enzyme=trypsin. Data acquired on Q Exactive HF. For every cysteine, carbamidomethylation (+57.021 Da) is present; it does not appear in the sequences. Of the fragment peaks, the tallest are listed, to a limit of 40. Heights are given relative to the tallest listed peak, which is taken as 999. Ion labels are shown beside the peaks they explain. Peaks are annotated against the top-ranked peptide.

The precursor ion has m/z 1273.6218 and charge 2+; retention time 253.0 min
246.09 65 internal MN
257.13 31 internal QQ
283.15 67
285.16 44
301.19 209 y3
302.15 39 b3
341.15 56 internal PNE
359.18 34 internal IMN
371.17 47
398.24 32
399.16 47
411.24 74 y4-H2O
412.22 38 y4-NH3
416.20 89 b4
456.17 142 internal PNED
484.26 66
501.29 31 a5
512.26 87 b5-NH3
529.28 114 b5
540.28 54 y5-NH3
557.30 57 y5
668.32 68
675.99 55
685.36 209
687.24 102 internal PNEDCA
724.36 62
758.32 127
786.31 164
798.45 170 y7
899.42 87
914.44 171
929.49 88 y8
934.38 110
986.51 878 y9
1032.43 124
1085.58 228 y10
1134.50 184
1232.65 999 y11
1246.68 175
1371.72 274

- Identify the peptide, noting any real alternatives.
  GIMNLPNEDCAVFVGMLQQQPGK (confidence 0.99)

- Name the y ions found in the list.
  y3, y5, y7, y8, y9, y10 and y11.

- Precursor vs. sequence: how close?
  The calculated m/z comes out at 1273.6136, for an error of +6.4 ppm.

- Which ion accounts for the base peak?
  Assignment for m/z 1232.65: y11, i.e. the last 11 residues (FVGMLQQQPGK), charge 1+.

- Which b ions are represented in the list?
  b3, b4 and b5.